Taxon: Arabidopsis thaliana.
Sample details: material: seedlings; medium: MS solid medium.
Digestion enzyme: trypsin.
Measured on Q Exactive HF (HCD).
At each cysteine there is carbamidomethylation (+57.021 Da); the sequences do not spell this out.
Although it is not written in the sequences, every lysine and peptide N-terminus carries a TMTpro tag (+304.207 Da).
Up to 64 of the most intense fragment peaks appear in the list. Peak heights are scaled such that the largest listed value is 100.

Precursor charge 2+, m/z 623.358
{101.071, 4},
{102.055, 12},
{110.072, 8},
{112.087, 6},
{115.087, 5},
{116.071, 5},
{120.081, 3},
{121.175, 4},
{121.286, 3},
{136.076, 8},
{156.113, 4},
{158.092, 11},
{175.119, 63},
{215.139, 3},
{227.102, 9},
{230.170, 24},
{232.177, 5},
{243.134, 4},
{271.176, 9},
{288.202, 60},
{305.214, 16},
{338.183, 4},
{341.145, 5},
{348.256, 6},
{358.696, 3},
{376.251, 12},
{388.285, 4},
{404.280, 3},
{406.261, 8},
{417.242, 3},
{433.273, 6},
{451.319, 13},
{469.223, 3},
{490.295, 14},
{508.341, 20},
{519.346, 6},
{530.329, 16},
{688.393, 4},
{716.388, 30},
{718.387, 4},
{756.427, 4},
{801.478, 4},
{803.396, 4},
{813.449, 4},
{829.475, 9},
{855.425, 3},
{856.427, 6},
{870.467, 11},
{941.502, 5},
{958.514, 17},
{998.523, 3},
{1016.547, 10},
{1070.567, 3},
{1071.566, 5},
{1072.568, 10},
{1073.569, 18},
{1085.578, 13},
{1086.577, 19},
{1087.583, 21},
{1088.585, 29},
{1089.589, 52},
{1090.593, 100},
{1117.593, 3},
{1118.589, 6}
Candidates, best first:
1. AGGPEIEIR [very high]
Formula: C48[13C]7H93N13[15N]2O17 | Explained intensity: 41% | Cleavages seen: 7 of 8 | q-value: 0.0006
Assignments:
{101.071, 4} = unassigned,
{102.055, 12} = immonium E,
{110.072, 8} = unassigned,
{112.087, 6} = immonium R-NH3,
{115.087, 5} = unassigned,
{116.071, 5} = unassigned,
{120.081, 3} = unassigned,
{121.175, 4} = unassigned,
{121.286, 3} = unassigned,
{136.076, 8} = unassigned,
{156.113, 4} = unassigned,
{158.092, 11} = y1-NH3,
{175.119, 63} = y1,
{215.139, 3} = unassigned,
{227.102, 9} = unassigned,
{230.170, 24} = unassigned,
{232.177, 5} = unassigned,
{243.134, 4} = unassigned,
{271.176, 9} = y2-NH3,
{288.202, 60} = y2,
{305.214, 16} = cleaved tag,
{338.183, 4} = unassigned,
{341.145, 5} = int(GGPE),
{348.256, 6} = a1,
{358.696, 3} = unassigned,
{376.251, 12} = b1,
{388.285, 4} = unassigned,
{404.280, 3} = unassigned,
{406.261, 8} = unassigned,
{417.242, 3} = y3,
{433.273, 6} = b2,
{451.319, 13} = unassigned,
{469.223, 3} = unassigned,
{490.295, 14} = b3,
{508.341, 20} = unassigned,
{519.346, 6} = unassigned,
{530.329, 16} = y4,
{688.393, 4} = a5,
{716.388, 30} = b5,
{718.387, 4} = unassigned,
{756.427, 4} = y6,
{801.478, 4} = a6,
{803.396, 4} = unassigned,
{813.449, 4} = y7,
{829.475, 9} = b6,
{855.425, 3} = unassigned,
{856.427, 6} = unassigned,
{870.467, 11} = y8,
{941.502, 5} = unassigned,
{958.514, 17} = b7,
{998.523, 3} = unassigned,
{1016.547, 10} = unassigned,
{1070.567, 3} = unassigned,
{1071.566, 5} = unassigned,
{1072.568, 10} = unassigned,
{1073.569, 18} = unassigned,
{1085.578, 13} = unassigned,
{1086.577, 19} = unassigned,
{1087.583, 21} = unassigned,
{1088.585, 29} = unassigned,
{1089.589, 52} = unassigned,
{1090.593, 100} = unassigned,
{1117.593, 3} = unassigned,
{1118.589, 6} = unassigned